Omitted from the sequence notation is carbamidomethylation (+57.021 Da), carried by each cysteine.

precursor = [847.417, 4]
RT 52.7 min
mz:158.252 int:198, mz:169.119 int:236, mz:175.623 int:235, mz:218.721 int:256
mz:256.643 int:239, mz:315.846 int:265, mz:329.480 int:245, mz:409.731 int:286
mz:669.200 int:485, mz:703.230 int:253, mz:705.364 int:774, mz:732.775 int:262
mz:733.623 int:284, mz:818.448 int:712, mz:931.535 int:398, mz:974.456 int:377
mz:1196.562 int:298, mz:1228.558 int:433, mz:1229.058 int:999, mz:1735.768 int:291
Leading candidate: LHPTQQILPPGMPGYEEFTLYPGPDM[Oxidation]DKAK (prob. 60%) or something unlisted (prob. 40%)
Peaks accounted for: 409.731 b7++; 705.364 b6; 818.448 b7; 931.535 b8; 974.456 y9; 1196.562 y22-CH4SO++; 1228.558 y22++; 1229.058 y22++ iso1

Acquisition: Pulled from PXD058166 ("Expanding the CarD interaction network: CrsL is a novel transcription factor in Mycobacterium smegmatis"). Organism(s): Mycolicibacterium smegmatis. Sample details: material: cells; genotype: wild type (untagged); time: stationary phase (24 h); medium: Middlebrook 7H9 with 0.2% glycerol and 0.05% Tween 80; extract: anti-FLAG immunoprecipitation eluate. The proteins underwent trypsin digestion. Data were collected with HCD fragmentation on Orbitrap Fusion Lumos.